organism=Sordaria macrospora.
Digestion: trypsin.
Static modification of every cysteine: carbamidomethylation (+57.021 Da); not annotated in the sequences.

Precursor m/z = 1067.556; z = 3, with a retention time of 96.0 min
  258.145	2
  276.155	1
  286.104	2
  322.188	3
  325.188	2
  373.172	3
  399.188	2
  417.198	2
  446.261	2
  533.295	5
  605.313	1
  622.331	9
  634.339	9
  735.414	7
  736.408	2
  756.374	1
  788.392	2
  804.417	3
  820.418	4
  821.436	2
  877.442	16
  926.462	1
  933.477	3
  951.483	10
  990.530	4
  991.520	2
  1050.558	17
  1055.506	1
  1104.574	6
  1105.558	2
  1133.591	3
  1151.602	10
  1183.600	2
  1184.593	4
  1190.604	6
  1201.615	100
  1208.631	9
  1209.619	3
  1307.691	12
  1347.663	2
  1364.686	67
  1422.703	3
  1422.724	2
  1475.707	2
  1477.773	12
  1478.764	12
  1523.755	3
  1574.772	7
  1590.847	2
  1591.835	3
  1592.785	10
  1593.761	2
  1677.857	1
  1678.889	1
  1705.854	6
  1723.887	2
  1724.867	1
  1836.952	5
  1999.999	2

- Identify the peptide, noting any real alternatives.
  AHLSNVLSEVTGVDTSLIYPNLGWTSGLEK
Conf.: high
Competing matches: nothing close

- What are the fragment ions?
  * 258.145 = y2-H2O
* 276.155 = y2
* 322.188 = b3
* 325.188 = int PNL
* 373.172 = int TGVD
* 417.198 = int SEVT
* 446.261 = y4
* 533.295 = y5
* 605.313 = b6-NH3
* 622.331 = b6
* 634.339 = y6
* 735.414 = b7
* 820.418 = y7
* 877.442 = y8
* 933.477 = b9-H2O
* 951.483 = b9
* 990.530 = y9
* 991.520 = b19-H2O 2+
* 1050.558 = b10
* 1104.574 = y10
* 1133.591 = b11-H2O
* 1151.602 = b11
* 1183.600 = y11-H2O
* 1184.593 = y11-NH3
* 1190.604 = b12-H2O
* 1201.615 = y11
* 1208.631 = b12
* 1307.691 = b13
* 1347.663 = y12-NH3
* 1364.686 = y12
* 1422.724 = b14
* 1477.773 = y13
* 1478.764 = y13 isotope
* 1523.755 = b15
* 1590.847 = y14
* 1592.785 = b16-H2O
* 1593.761 = b16-NH3
* 1677.857 = y15
* 1705.854 = b17-H2O
* 1723.887 = b17
* 1836.952 = b18
* 1999.999 = b19

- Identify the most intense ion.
  m/z 1201.615 is due to y11, that is, the last 11 residues (PNLGWTSGLEK), charge 1+.